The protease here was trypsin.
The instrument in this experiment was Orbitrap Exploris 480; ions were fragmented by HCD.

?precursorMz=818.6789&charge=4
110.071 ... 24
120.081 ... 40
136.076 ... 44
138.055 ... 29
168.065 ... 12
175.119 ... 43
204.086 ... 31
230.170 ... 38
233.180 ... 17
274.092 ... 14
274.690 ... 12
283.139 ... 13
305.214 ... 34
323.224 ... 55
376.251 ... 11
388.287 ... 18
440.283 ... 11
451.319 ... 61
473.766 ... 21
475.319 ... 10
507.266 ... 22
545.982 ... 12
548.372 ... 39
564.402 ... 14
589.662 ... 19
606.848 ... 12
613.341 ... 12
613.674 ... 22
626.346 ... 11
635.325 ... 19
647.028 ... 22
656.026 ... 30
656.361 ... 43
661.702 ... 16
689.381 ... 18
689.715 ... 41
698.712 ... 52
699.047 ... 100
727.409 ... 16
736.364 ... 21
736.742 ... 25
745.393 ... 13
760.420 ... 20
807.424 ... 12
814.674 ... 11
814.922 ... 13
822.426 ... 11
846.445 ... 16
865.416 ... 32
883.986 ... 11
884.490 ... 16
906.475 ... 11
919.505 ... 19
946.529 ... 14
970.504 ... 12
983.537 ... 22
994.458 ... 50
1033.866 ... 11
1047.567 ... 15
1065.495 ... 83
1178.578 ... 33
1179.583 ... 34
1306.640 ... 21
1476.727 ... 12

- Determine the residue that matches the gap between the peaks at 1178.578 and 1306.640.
  Between the peaks lies a gap of 128.062, matching glutamine (Q), for which the residue mass is 128.059.

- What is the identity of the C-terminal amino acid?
  That is arginine (R).

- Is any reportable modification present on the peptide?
  Yes, the following: a TMTpro tag on the N-terminus and a TMTpro tag on K6.

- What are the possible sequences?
  #1 (+304.21)-RLQEDK(+304.21)EQMAQQLAEETQGFQR, probability 0.99

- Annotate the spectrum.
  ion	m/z
F immonium	120.081
y1+	175.119
intact tag	305.214
b5++	473.766
y4+	507.266
b8+++	545.982
b9+++	589.662
b10+++	613.341
b10+++ M+1	613.674
y5+	635.325
b11+++	656.026
b11+++ M+1	656.361
b12+++	698.712
b12+++ M+1	699.047
y7+	865.416
b9++	883.986
b9++ M+1	884.490
b10++	919.505
b5+	946.529
b11++	983.537
y8+	994.458
b12++	1047.567
y9+	1065.495
y10+	1178.578
y10+ M+1	1179.583
y11+	1306.640